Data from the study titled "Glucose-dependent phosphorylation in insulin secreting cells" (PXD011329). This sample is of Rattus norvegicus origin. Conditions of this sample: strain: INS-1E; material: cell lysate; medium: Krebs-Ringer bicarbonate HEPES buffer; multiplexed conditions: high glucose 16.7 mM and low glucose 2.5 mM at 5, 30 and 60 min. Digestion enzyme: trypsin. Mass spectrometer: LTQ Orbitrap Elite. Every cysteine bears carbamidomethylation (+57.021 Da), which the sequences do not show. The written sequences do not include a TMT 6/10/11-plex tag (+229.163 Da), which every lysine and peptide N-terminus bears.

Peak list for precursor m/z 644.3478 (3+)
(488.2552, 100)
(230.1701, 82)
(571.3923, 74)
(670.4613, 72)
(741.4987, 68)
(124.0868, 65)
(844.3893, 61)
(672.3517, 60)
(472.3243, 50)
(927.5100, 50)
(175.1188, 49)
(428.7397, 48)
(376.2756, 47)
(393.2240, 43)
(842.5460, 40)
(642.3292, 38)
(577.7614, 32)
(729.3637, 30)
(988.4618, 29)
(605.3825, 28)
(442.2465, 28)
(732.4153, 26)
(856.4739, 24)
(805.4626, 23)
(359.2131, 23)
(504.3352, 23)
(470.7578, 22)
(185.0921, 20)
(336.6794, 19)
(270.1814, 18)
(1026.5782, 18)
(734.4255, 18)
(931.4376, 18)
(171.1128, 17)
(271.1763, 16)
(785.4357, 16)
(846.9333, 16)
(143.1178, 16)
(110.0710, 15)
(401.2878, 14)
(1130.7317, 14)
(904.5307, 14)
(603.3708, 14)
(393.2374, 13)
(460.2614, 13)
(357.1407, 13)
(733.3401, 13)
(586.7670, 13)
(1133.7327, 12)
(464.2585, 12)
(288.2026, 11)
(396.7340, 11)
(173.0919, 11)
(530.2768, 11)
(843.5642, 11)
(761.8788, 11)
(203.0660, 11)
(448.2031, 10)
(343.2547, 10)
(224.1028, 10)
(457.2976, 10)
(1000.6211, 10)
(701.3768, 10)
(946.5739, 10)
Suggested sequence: EEPGSDSGTTAVVALIR - 0.99
Elemental formula: C79[13C]4H140N21[15N]O30; Calculated mass: 1930.0210 Da; Matched intensity: 48%; Bonds covered: 14 of 16; Protein match: Protein phosphatase 1G (Ppm1g, F1LNI5); Organism: Rattus norvegicus; Residues whose order the peaks leave open: P3-G4, G8-T9
Annotation:
  488.2552 b_2
  230.1701 intact tag
  571.3923 y_5
  670.4613 y_6
  741.4987 y_7
  844.3893 b_6
  472.3243 y_4
  175.1188 y_1
  842.5460 y_8
  642.3292 b_4
  729.3637 b_5
  359.2131 b_1
  270.1814 internal AVV
  171.1128 internal AV
  271.1763 y_2-NH3
  143.1178 internal AV-CO
  401.2878 y_3
  460.2614 a_2
  357.1407 internal PGSD
  288.2026 y_2
  173.0919 internal TA
  203.0660 internal SD
  1000.6211 y_10